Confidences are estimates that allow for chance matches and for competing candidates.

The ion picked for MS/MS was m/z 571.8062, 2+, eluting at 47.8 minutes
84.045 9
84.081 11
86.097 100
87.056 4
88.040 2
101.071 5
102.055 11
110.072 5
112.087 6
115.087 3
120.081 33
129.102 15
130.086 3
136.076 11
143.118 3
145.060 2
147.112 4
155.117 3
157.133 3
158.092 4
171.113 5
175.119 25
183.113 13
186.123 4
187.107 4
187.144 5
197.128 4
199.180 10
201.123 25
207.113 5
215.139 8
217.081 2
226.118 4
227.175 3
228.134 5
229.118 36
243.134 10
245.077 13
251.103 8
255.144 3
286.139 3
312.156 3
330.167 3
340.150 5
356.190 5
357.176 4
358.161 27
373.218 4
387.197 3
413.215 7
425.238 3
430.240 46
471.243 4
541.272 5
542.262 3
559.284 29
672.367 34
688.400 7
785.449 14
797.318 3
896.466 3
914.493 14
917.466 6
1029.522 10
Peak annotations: 175.119 y1, 373.218 y3, 430.240 y4, 559.284 y5, 672.367 y6, 785.449 y7, 914.493 y8, 1029.522 y9, 229.118 b2, 358.161 b3, 471.243 b4, 158.092 y1-NH3, 356.190 y3-NH3, 413.215 y4-NH3, 541.272 y5-H2O, 542.262 y5-NH3, 340.150 b3-H2O, 201.123 a2, 330.167 a3, 199.180 int(LL-CO), 215.139 int(EL-CO), 217.081 int(DE-CO), 227.175 int(LL), 243.134 int(EL), 245.077 int(DE), 84.045 imm. E-H2O, 86.097 imm. L/I, 88.040 imm. D, 102.055 imm. E, 112.087 imm. R-NH3
Potential peptides:
- LDELLEGPTR: 99%
Error: -0.0 ppm
Bonds covered: 8 of 9
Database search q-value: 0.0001
Order taken from the database: P8-T9

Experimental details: Proteolysis: trypsin. Instrument: Q Exactive (fragmentation by HCD).